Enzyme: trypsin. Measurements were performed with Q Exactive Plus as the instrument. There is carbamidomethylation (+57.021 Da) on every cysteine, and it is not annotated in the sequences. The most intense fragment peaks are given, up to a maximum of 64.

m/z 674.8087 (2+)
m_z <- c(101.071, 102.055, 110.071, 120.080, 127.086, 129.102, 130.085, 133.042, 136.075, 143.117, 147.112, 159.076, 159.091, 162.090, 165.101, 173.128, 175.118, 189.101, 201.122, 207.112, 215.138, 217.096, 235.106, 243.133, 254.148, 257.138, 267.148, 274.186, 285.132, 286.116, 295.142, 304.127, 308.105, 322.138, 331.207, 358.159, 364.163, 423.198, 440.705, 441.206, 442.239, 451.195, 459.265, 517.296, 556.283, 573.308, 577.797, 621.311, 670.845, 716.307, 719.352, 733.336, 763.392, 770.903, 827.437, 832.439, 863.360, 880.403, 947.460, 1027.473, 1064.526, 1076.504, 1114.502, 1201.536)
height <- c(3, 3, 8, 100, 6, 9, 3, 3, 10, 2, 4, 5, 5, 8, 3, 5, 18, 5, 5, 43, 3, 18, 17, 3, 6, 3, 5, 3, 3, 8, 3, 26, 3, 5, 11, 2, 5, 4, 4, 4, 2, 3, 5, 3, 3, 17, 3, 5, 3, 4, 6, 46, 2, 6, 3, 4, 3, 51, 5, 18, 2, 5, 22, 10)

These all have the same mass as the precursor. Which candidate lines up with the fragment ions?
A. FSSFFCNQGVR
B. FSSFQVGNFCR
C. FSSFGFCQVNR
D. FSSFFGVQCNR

A, which is FSSFFCNQGVR. Ion matches (b and y): 13 for A, 8 for B, 8 for C and 9 for D.

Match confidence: high, 99%
Annotated peaks: 175.118 -> y1, 274.186 -> y2, 331.207 -> y3, 459.265 -> y4, 573.308 -> y5, 733.336 -> y6, 880.403 -> y7, 440.705 -> y7++, 1027.473 -> y8, 1114.502 -> y9, 1201.536 -> y10, 235.106 -> b2, 322.138 -> b3, 442.239 -> y4-NH3, 556.283 -> y5-NH3, 716.307 -> y6-NH3, 217.096 -> b2-H2O, 304.127 -> b3-H2O, 451.195 -> b4-H2O, 207.112 -> a2, 267.148 -> int FF-CO, 295.142 -> int FF, 308.105 -> int FC, 101.071 -> immonium Q, 120.080 -> immonium F, 133.042 -> immonium C(cam)